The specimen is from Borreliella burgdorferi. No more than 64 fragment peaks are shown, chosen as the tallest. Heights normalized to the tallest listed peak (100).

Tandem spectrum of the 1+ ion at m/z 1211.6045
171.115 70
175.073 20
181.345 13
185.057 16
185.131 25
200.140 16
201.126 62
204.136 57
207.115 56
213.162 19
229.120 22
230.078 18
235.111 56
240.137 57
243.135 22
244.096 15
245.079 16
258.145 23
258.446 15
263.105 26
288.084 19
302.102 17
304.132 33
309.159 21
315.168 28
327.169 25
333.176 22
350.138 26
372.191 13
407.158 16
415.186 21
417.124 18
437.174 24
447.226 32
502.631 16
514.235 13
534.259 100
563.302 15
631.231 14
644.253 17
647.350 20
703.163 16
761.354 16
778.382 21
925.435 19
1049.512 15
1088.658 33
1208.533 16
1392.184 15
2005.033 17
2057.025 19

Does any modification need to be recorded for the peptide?
Yes, the peptide is modified: deamidation on N3.

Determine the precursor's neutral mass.
It comes to 1210.597 Da, via (m/z − 1.00728) × 1.

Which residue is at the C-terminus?
K, that is, lysine.

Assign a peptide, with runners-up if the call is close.
FSN(+0.98)SKESARGK
Confidence: very strong, 98%

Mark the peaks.
204.136  y2 +GK
647.350  y6
235.111  b2 +FS
350.138  b3 +N(+0.98)
437.174  b4 +S
207.115  a2

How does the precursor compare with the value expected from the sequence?
The calculated value is m/z 1211.6015, and the resulting error is +2.5 ppm.

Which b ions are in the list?
b2, b3 and b4.